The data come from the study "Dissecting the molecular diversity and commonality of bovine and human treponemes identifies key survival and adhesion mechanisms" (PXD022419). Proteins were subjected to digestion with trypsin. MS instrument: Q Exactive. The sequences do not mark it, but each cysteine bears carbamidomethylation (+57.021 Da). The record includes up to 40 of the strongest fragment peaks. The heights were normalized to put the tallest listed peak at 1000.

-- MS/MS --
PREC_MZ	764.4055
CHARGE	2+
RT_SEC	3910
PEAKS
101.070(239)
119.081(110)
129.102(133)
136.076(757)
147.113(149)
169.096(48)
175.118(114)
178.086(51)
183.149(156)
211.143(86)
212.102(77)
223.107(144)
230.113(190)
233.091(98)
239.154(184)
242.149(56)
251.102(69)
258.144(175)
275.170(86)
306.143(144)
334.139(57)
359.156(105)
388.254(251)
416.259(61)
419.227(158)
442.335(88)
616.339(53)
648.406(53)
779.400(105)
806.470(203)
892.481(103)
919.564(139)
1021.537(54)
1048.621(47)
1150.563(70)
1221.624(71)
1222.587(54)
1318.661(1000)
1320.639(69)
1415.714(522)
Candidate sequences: {"YSTQEISAFILQK": "near certain, 99%"}
Modified residues: none
Backbone bonds with an ion: 7 of 12
Precursor neutral mass: 1526.796 Da
Peak labels:
ion	m/z
immonium Q	101.07
y1-H2O	129.10
immonium Y	136.08
y1	147.11
a2	223.11
b2-H2O	233.09
b2	251.10
y2-NH3	258.14
y2	275.17
int(SAF)	306.14
b3-H2O	334.14
int(TQE)	359.16
y3	388.25
int(ISAF)	419.23
y5	648.41
y7	806.47
y8	919.56